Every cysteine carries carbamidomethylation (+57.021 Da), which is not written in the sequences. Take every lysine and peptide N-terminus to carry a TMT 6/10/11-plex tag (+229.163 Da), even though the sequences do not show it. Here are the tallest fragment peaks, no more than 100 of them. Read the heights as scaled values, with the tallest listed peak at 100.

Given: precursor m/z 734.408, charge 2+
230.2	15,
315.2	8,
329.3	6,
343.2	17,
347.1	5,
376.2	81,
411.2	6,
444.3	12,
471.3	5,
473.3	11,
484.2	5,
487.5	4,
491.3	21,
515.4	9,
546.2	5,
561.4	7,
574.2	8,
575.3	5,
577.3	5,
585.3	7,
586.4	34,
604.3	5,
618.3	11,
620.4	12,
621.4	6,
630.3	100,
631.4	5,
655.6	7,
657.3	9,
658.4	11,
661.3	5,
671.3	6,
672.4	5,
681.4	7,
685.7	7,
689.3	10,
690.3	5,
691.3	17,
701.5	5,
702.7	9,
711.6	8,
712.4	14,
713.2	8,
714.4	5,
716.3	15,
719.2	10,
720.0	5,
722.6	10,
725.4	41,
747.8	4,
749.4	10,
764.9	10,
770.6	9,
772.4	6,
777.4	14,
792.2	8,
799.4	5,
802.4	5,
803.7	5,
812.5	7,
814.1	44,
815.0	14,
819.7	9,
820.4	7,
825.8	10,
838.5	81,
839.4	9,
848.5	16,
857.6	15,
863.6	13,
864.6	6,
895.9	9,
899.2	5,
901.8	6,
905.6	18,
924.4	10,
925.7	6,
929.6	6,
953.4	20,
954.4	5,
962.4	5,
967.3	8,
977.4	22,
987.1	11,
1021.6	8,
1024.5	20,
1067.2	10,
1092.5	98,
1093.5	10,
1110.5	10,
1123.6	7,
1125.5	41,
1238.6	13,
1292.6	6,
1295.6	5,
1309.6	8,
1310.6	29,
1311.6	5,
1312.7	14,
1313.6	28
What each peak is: {"y1": 376.2, "y2": 491.3, "y3": 620.4, "y4": 691.3, "y5": 838.5, "y6": 953.4, "y7": 1024.5, "y8": 1125.5, "b1": 343.2, "b2": 444.3, "b3": 515.4, "b4": 630.3, "b5": 777.4, "b6": 848.5, "b7": 977.4, "b8": 1092.5, "y2-H2O": 473.3, "a1": 315.2, "a3": 487.5, "a5": 749.4, "parent-H2O++": 725.4, "y3 isotope": 621.4, "b4 isotope": 631.4, "y5 isotope": 839.4, "y6 isotope": 954.4, "b8 isotope": 1093.5}
Candidate sequences:
  LTADFAEDK [99%]
Chemical formula: C60[13C]8H108N12[15N]2O21 | Calculated monoisotopic mass: 1466.8023 Da | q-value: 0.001 | Protein match: Albumin (ALB, P02769) | Measured neutral mass: 1466.801 Da | Specificity: one end was not made by the enzyme | Order not shown by the fragments: none

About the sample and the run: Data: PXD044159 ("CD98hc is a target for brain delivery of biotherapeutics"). In terms of species, the sample is from Homo sapiens. Enzyme: trypsin. Instrument = Orbitrap Fusion; fragmentation = CID. Low-resolution MS/MS; allow 0.5 m/z on fragment masses.